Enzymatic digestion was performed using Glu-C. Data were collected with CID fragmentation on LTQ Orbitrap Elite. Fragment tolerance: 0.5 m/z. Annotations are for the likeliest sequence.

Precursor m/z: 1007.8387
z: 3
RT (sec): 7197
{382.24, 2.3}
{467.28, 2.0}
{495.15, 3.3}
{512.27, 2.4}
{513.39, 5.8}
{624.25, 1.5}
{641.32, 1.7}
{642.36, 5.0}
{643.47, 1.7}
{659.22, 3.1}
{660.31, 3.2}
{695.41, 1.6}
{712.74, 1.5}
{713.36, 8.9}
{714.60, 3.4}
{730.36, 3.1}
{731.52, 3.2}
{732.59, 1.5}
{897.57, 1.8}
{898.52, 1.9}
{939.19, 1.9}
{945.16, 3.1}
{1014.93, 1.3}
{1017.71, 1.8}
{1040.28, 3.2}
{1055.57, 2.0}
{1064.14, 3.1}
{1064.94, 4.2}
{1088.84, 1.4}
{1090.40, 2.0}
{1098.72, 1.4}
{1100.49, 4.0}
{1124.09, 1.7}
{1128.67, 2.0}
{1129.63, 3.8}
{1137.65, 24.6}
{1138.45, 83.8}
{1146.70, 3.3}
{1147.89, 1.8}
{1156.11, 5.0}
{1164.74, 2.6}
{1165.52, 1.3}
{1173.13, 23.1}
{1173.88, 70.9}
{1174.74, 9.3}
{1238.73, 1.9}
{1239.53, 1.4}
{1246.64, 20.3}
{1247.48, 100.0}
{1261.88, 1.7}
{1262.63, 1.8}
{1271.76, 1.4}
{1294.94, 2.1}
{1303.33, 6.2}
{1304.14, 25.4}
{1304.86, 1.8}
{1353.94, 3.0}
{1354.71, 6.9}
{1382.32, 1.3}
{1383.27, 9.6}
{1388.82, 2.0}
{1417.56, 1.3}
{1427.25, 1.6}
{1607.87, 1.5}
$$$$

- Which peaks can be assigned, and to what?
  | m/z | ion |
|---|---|
| 1146.70 | y10 |
| 1137.65 | y20²⁺ |
| 1173.13 | y21²⁺ +A |
| 1246.64 | y22²⁺ +F |
| 1303.33 | y23²⁺ +L |
| 1353.94 | y24²⁺ +T |
| 1129.63 | y10-NH3 |
| 512.27 | b6-H2O |
| 659.22 | b7-H2O |
| 660.31 | b7-NH3 |
| 730.36 | b8-H2O |
| 1147.89 | y10 iso1 |

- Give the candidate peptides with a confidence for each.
  GNSGTLFAPVNGIWSMKDEPVEFLGKVE (confident, 99%)